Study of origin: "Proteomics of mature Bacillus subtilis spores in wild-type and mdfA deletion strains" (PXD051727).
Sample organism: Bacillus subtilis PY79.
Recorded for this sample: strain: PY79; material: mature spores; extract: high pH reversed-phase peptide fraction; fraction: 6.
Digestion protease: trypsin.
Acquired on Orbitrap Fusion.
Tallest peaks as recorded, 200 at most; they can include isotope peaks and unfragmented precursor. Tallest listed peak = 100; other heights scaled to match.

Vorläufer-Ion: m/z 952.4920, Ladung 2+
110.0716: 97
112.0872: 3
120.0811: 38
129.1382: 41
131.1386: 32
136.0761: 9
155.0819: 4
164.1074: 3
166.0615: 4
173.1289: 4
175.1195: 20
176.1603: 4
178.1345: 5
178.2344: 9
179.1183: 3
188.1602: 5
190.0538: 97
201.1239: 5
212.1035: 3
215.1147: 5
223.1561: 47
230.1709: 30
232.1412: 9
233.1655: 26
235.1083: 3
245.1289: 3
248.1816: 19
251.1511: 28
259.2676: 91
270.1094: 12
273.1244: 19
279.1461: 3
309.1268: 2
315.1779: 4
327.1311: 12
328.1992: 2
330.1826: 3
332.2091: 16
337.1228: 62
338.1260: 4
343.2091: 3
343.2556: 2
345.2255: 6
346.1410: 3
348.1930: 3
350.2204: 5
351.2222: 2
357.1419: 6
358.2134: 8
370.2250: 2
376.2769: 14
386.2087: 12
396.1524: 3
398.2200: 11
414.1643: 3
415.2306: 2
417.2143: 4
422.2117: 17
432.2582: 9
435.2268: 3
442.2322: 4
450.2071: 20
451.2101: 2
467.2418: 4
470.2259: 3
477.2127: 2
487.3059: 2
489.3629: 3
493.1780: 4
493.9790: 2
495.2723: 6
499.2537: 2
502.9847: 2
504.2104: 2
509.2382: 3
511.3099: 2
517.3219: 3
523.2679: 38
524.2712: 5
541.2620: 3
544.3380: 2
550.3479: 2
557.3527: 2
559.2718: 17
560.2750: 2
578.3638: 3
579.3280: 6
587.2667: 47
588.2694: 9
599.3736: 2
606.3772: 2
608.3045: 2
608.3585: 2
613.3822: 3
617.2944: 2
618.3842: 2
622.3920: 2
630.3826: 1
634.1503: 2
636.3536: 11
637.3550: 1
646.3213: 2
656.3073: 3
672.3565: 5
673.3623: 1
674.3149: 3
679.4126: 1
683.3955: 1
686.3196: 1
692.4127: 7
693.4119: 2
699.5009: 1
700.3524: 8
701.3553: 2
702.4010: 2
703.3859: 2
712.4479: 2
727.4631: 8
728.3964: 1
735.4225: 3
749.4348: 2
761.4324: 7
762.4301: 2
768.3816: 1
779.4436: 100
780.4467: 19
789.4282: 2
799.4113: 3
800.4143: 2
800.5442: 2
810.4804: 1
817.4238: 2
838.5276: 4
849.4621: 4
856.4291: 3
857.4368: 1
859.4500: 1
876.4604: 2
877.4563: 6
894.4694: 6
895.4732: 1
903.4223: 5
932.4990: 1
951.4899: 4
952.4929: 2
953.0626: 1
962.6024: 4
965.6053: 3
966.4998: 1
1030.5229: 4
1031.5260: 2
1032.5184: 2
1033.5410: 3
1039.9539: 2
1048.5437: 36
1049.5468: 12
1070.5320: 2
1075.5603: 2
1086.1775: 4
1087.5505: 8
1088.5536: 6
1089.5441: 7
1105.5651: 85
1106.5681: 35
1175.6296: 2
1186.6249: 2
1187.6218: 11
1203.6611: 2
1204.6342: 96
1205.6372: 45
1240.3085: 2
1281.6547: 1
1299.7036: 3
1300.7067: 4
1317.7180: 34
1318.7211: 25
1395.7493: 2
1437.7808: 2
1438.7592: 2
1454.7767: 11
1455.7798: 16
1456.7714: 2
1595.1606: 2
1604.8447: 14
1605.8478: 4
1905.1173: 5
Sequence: [Acetyl]-M[Oxidation]FIHIVGPGDSLFSIGR
Estimated probability: 99%
Modified residues: acetylation on the N-terminus and oxidation on M1
Elemental formula: C87H134N22O24S
Calculated mass: 1902.9662 Da
Share of listed intensity explained: 74%
Cleavages seen: 15 of 16
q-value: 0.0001
From protein: Putative sporulation-specific glycosylase YdhD (ydhD, O05495)
Location: 1-17
Organism: Bacillus subtilis
Residues whose order the peaks leave open: P8-G9
Identified fragments: 110.07 imm. H | 112.09 imm. R-NH3 | 120.08 imm. F | 129.14 reporter | 131.14 reporter | 155.08 int(GP) | 173.13 int(SL-CO) | 175.12 y(1) | 190.05 b(1) | 201.12 int(SL) | 212.10 int(GPG) | 215.11 y(2)-NH3 | 223.16 int(IH-CO) | 232.14 y(2) | 235.11 int(FS) | 251.15 int(IH) | 270.11 int(PGD) | 273.12 b(2)-CH4SO | 309.13 a(2) | 327.13 int(GPGD) | 328.20 y(3)-NH3 | 330.18 int(SLF-H2O) | 337.12 b(2) | 338.13 b(2) M+1 | 345.23 y(3) | 348.19 int(SLF) | 350.22 int(HIV) | 351.22 int(HIV) M+1 | 357.14 int(PGDS) | 386.21 b(3)-CH4SO | 398.22 int(FIH) | 415.23 y(4)-NH3 | 422.21 a(3) | 432.26 y(4) | 435.23 int(SLFS) | 450.21 b(3) | 451.21 b(3) M+1 | 467.24 y(9)-H2O(2+) | 470.23 int(PGDSL) | 523.27 b(4)-CH4SO | 524.27 b(4)-CH4SO M+1 | 559.27 a(4) | 560.28 a(4) M+1 | 579.33 y(5) | 587.27 b(4) | 588.27 b(4) M+1 | 617.29 int(PGDSLF) | 636.35 b(5)-CH4SO | 637.36 b(5)-CH4SO M+1 | 672.36 a(5) | 673.36 a(5) M+1 | 692.41 y(6) | 693.41 y(6) M+1 | 700.35 b(5) | 701.36 b(5) M+1 | 735.42 b(6)-CH4SO | 761.43 y(7)-H2O | 762.43 y(7)-H2O M+1 | 779.44 y(7) | 780.45 y(7) M+1 | 849.46 y(16)-NH3(2+) | 876.46 y(8)-H2O | 894.47 y(8) | 895.47 y(8) M+1 | 952.49 parent(2+) | 1048.54 y(10) | 1049.55 y(10) M+1 | 1087.55 y(11)-H2O | 1088.55 y(11)-H2O M+1 | 1105.57 y(11) | 1106.57 y(11) M+1 | 1186.62 y(12)-H2O | 1204.63 y(12) | 1205.64 y(12) M+1 | 1299.70 y(13)-H2O | 1300.71 y(13)-H2O M+1 | 1317.72 y(13) | 1318.72 y(13) M+1 | 1454.78 y(14) | 1455.78 y(14) M+1 | 1456.77 y(14) M+2